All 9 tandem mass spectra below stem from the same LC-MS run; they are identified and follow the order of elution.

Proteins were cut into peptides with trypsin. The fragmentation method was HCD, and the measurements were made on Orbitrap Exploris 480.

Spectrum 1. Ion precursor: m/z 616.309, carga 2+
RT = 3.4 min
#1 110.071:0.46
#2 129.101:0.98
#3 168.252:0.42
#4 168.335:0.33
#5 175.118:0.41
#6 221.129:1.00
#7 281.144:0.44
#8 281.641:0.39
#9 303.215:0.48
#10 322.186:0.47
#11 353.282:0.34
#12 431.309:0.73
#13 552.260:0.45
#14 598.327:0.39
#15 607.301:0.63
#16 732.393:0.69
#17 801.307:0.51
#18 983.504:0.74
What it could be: {"TFGGHGEDKRK": "fairly confident, 90%"}
Fragment assignments:
* 110.071 = imm H
* 129.101 = y1-18
* 221.129 = a2
* 303.215 = y2
* 431.309 = y3
* 607.301 = precursor-18^2
* 732.393 = y6
* 801.307 = b8
* 983.504 = y9

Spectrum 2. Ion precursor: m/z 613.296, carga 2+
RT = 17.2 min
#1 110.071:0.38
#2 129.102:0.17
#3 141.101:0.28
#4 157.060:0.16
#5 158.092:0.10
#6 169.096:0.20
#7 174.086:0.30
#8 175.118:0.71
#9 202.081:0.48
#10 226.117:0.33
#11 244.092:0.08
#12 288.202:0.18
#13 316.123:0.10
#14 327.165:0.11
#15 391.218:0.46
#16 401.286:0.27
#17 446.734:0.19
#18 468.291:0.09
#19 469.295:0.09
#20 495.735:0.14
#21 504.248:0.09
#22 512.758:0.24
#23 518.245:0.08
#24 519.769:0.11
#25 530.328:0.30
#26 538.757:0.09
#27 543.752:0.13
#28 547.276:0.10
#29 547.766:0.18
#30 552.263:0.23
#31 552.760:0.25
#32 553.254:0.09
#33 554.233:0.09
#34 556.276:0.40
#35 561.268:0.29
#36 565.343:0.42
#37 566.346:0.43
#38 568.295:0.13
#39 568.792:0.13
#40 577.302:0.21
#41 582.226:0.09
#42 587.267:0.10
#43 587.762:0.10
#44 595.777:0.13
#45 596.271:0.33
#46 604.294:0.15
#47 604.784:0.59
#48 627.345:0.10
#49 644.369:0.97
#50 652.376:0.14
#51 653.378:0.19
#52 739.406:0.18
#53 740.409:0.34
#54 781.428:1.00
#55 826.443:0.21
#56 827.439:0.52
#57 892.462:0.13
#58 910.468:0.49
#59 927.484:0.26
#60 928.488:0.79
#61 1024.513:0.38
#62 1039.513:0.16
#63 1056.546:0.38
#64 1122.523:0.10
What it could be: {"NSNEHNELLR": "confident, 99%"}
Fragment assignments:
* 110.071 = imm H
* 158.092 = y1-17
* 174.086 = a2
* 175.118 = y1
* 202.081 = b2
* 244.092 = int(NE)
* 288.202 = y2
* 316.123 = b3
* 391.218 = y6^2
* 401.286 = y3
* 446.734 = y7-18^2
* 504.248 = y8-17^2
* 512.758 = y8^2
* 530.328 = y4
* 547.276 = y9-18^2
* 547.766 = y9-17^2
* 554.233 = a5
* 556.276 = y9^2
* 582.226 = b5
* 604.294 = precursor-18^2
* 604.784 = precursor-17^2
* 627.345 = y5-17
* 644.369 = y5
* 781.428 = y6
* 892.462 = y7-18
* 910.468 = y7
* 1024.513 = y8
Probable co-eluting peptide: APQTSSSPPPVR (2+), giving b2 169.096, y4 468.291, y5 565.343, y6 652.376, y7 739.406, y8 826.443, y9 927.484

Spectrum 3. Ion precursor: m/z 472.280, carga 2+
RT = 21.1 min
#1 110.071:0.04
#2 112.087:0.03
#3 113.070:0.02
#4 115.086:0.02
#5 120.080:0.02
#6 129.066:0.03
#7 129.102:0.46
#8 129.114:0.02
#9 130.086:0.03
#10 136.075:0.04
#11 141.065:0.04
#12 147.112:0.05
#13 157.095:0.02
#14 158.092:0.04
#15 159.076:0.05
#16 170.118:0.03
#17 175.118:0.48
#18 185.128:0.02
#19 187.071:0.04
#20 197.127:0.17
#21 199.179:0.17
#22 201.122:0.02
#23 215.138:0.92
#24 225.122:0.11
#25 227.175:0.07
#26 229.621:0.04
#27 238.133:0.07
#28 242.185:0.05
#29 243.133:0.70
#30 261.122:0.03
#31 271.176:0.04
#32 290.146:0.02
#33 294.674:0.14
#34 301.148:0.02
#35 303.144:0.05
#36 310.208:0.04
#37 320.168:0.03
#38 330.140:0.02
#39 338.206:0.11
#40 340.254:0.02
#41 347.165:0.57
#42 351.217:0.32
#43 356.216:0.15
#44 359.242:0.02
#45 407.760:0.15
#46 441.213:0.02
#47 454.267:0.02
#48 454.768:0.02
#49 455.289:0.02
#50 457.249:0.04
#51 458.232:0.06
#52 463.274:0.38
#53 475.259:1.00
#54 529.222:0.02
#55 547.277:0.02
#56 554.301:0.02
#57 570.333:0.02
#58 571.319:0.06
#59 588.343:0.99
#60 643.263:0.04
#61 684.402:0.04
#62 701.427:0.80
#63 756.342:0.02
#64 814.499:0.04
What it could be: {"ELLLKGDR": "confident, 99%"}
Fragment assignments:
* 112.087 = imm R-17
* 129.114 = imm R
* 158.092 = y1-17
* 175.118 = y1
* 199.179 = int(LL-28)
* 215.138 = a2
* 225.122 = b2-18
* 227.175 = int(LL)
* 229.621 = y4-17^2
* 238.133 = y4^2
* 242.185 = int(LK)
* 243.133 = b2
* 290.146 = y2
* 294.674 = y5^2
* 301.148 = int(KGD)
* 330.140 = y3-17
* 338.206 = b3-18
* 347.165 = y3
* 351.217 = y6^2
* 356.216 = b3
* 407.760 = y7^2
* 457.249 = y4-18
* 458.232 = y4-17
* 463.274 = precursor-18^2
* 475.259 = y4
* 570.333 = y5-18
* 571.319 = y5-17
* 588.343 = y5
* 684.402 = y6-17
* 701.427 = y6

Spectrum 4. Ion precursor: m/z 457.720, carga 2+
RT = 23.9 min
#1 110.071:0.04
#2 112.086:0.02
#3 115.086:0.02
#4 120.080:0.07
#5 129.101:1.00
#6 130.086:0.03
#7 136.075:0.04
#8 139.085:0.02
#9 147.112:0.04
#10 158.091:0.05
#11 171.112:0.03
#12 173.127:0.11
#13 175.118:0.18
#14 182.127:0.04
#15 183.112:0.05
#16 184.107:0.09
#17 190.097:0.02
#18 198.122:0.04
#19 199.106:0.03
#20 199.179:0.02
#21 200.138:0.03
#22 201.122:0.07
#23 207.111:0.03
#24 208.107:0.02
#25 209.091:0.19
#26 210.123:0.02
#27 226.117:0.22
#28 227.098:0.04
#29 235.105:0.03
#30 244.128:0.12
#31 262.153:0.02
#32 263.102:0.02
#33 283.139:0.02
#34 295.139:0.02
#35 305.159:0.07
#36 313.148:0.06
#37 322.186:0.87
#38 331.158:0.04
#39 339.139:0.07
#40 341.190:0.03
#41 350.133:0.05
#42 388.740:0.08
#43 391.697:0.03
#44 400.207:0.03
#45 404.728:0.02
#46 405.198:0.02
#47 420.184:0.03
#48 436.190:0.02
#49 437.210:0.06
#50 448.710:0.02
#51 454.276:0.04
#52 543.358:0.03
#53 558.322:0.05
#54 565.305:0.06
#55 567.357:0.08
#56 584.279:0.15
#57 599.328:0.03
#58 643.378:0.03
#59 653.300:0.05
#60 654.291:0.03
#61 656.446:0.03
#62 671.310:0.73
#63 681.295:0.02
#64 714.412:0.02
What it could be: {"DKSFDFR": "confident, 99%"}
Fragment assignments:
* 112.086 = imm R-17
* 120.080 = imm F
* 158.091 = y1-17
* 175.118 = y1
* 207.111 = int(SF-28)
* 226.117 = b2-18
* 227.098 = b2-17
* 235.105 = int(SF)
* 244.128 = b2
* 263.102 = int(FD)
* 305.159 = y2-17
* 313.148 = b3-18
* 322.186 = y2
* 331.158 = b3
* 350.133 = int(SFD)
* 391.697 = y6-17^2
* 400.207 = y6^2
* 420.184 = y3-17
* 437.210 = y3
* 448.710 = precursor-18^2
* 584.279 = y4
* 653.300 = y5-18
* 654.291 = y5-17
* 671.310 = y5

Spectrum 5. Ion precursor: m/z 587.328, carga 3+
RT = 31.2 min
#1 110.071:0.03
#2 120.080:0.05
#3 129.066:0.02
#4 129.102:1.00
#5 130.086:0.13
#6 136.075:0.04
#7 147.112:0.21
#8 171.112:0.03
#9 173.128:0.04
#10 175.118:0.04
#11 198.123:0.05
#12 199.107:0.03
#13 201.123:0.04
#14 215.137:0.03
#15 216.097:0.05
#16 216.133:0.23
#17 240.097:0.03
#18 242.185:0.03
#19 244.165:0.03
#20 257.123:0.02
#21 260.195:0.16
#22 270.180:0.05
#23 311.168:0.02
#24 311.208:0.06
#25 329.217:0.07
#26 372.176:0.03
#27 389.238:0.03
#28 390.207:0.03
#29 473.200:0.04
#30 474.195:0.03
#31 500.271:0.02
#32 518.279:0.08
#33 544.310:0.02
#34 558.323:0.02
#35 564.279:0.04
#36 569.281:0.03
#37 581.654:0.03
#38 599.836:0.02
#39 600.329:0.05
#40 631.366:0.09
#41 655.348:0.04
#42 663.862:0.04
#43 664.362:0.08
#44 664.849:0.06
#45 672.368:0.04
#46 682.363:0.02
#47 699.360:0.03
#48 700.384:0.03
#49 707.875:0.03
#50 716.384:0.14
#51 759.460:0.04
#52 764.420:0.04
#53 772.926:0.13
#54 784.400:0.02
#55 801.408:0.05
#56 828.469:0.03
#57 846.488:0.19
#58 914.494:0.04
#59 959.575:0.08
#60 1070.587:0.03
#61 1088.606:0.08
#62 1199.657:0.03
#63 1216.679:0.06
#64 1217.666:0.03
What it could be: {"SKLSQQEISKIEELK": "confident, 99%"}
Fragment assignments:
* 129.102 = y1-18
* 130.086 = y1-17
* 147.112 = y1
* 173.128 = int(LS-28)
* 198.123 = b2-18
* 199.107 = b2-17
* 201.123 = int(LS)
* 216.097 = int(SQ)
* 216.133 = b2
* 242.185 = y2-18
* 257.123 = int(QQ)
* 260.195 = y2
* 311.208 = b3-18
* 329.217 = b3
* 372.176 = int(IEE)
* 389.238 = y3
* 473.200 = int(SQQE)
* 500.271 = y4-18
* 518.279 = y4
* 544.310 = b5
* 558.323 = y14^3
* 581.654 = precursor-17^3
* 599.836 = y10-18^2
* 600.329 = y10-17^2
* 631.366 = y5
* 655.348 = b6-17
* 663.862 = y11-18^2
* 664.362 = y11-17^2
* 672.368 = b6
* 707.875 = y12-17^2
* 716.384 = y12^2
* 759.460 = y6
* 764.420 = y13-17^2
* 772.926 = y13^2
* 801.408 = b7
* 828.469 = y7-18
* 846.488 = y7
* 914.494 = b8
* 959.575 = y8
* 1088.606 = y9
* 1199.657 = y10-17
* 1216.679 = y10

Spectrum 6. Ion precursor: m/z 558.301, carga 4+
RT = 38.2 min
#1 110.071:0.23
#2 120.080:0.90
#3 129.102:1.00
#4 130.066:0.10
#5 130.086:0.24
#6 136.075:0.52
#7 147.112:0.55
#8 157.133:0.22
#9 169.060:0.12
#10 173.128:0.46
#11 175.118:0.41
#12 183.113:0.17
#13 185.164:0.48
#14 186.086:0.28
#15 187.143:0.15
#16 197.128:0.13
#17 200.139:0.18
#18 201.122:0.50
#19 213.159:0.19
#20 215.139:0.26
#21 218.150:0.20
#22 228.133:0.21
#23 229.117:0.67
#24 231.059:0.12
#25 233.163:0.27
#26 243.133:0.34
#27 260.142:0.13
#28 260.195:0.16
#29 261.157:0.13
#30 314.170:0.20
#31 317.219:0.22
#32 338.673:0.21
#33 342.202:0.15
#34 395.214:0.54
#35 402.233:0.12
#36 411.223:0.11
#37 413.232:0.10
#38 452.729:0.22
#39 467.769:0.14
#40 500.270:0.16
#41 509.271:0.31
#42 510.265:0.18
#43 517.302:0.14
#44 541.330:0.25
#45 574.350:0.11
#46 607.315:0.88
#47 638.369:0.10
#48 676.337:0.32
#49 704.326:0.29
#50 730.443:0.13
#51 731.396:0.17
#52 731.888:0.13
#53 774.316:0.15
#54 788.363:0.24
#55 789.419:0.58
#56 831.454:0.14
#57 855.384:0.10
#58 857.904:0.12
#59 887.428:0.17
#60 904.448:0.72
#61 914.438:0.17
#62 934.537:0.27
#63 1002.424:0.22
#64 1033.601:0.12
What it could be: {"GQLNINSEVEIVGFTEKPKK": "fairly confident, 90%"}
Fragment assignments:
* 120.080 = imm F
* 129.102 = y1-18
* 130.086 = y1-17
* 147.112 = y1
* 169.060 = b2-17
* 186.086 = b2
* 467.769 = y8^2
* 509.271 = b5-17
* 517.302 = y9^2
* 638.369 = y11^2
* 730.443 = y6
* 934.537 = y8
* 1033.601 = y9

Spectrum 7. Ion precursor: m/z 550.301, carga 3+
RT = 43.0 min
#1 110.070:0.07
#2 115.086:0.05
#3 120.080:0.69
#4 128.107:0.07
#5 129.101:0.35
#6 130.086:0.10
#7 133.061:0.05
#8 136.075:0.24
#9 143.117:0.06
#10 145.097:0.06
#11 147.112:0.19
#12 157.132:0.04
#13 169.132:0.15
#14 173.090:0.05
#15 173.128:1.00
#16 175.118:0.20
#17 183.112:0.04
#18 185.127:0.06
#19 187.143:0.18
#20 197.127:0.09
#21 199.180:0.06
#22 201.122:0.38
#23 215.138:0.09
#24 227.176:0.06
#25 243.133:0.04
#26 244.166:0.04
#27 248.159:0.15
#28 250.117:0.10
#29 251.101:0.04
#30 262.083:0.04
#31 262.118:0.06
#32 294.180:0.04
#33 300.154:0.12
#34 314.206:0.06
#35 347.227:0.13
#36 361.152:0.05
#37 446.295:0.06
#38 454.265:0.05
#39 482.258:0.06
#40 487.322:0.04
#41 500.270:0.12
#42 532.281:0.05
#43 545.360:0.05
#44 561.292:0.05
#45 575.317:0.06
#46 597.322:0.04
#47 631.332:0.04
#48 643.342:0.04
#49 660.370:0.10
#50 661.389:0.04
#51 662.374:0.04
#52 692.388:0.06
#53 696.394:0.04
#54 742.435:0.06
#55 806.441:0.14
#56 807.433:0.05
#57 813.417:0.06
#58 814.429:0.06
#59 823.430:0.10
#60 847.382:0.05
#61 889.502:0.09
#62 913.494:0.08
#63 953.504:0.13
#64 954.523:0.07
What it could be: {"TVLADPVFNM(ox)VVVTK": "confident, 99%"}
Fragment assignments:
* 120.080 = imm F
* 129.101 = y1-18
* 130.086 = y1-17
* 147.112 = y1
* 157.132 = int(LA-28)
* 169.132 = int(PV-28)
* 173.128 = a2
* 183.112 = b2-18
* 185.127 = int(LA)
* 197.127 = int(PV)
* 201.122 = b2
* 215.138 = y4-17^2
* 248.159 = y2
* 262.083 = int(NM(ox))
* 262.118 = int(FN)
* 300.154 = int(LAD)
* 314.206 = b3
* 347.227 = y3
* 361.152 = int(NM(ox)V)
* 446.295 = y4
* 482.258 = b5-18
* 500.270 = b5
* 545.360 = y5
* 575.317 = y10^2
* 597.322 = b6
* 696.394 = b7
* 806.441 = y7
* 953.504 = y8

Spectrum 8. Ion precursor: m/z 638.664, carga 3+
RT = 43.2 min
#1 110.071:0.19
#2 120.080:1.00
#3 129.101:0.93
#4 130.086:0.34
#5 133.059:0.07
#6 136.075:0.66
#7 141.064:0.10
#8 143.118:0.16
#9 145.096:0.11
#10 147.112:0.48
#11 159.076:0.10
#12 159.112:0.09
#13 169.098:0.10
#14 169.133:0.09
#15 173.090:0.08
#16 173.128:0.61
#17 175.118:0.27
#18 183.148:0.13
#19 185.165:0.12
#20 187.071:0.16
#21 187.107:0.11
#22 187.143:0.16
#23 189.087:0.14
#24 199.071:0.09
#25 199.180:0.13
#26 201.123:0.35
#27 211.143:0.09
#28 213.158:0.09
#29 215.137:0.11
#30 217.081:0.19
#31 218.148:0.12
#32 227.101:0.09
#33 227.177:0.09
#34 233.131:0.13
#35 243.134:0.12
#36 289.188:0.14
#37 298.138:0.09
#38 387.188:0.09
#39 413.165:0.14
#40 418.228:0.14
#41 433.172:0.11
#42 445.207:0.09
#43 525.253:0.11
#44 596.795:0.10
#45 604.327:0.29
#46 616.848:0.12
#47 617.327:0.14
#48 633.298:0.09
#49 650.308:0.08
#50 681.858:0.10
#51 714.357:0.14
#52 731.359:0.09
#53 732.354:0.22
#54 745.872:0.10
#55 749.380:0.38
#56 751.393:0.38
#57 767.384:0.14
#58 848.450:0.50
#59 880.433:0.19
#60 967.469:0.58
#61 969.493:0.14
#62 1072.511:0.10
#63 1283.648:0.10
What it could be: {"KYELTNVVSEFSVEAAK": "confident, 99%"}
Fragment assignments:
* 120.080 = imm F
* 129.101 = y1-18
* 130.086 = y1-17
* 136.075 = imm Y
* 145.096 = y3^2
* 147.112 = y1
* 159.112 = int(VS-28)
* 169.098 = int(VS-18)
* 187.107 = int(VS)
* 187.143 = int(LT-28)
* 189.087 = int(SE-28)
* 199.071 = int(SE-18)
* 201.123 = y2-17
* 215.137 = int(LT)
* 217.081 = int(SE)
* 218.148 = y2
* 243.134 = int(EL)
* 289.188 = y3
* 387.188 = int(SVEA)
* 418.228 = y4
* 525.253 = y10-17^2
* 604.327 = y6
* 617.327 = b5-18
* 732.354 = b6-17
* 749.380 = b6
* 751.393 = y7
* 848.450 = b7
* 880.433 = y8
* 967.469 = y9

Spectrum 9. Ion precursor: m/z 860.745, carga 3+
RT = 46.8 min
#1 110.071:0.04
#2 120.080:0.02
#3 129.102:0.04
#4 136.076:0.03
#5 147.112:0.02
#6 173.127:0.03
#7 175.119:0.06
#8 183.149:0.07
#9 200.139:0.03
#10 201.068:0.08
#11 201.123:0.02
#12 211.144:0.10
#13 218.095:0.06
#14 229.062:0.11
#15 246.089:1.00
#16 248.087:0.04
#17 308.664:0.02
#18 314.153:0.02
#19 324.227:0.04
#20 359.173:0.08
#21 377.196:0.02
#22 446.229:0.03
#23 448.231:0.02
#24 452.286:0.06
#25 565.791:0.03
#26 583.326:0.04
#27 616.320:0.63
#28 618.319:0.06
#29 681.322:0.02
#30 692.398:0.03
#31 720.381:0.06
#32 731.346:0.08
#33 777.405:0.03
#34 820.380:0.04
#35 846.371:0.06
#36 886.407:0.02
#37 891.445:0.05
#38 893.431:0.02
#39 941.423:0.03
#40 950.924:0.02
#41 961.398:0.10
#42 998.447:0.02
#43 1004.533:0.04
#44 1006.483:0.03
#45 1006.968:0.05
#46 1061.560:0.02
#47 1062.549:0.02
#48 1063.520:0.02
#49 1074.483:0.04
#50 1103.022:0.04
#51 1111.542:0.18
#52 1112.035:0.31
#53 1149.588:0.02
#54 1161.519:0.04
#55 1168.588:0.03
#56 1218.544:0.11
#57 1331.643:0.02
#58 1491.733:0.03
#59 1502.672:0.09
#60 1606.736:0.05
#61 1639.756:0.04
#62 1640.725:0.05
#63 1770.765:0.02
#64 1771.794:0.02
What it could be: {"MNIPLIQMHGNIGSIDDDPAAAMR": "confident, 99%"}
Fragment assignments:
* 110.071 = imm H
* 173.127 = int(SI-28)
* 175.119 = y1
* 183.149 = int(IP-28)
* 201.123 = int(SI)
* 211.144 = int(IP)
* 218.095 = a2
* 229.062 = b2-17
* 246.089 = b2
* 308.664 = y6^2
* 324.227 = int(IPL)
* 359.173 = b3
* 377.196 = y3
* 448.231 = y4
* 452.286 = int(PLIQ)
* 583.326 = int(PLIQM)
* 616.320 = y6
* 720.381 = int(PLIQMH)
* 731.346 = y7
* 820.380 = y16^2
* 846.371 = y8
* 941.423 = y18-17^2
* 961.398 = y9
* 1006.483 = y19^2
* 1074.483 = y10
* 1103.022 = y21-17^2
* 1111.542 = y21^2
* 1112.035 = y21^2 isotope
* 1161.519 = y11
* 1218.544 = y12
* 1331.643 = y13
* 1502.672 = y15
* 1639.756 = y16
* 1770.765 = y17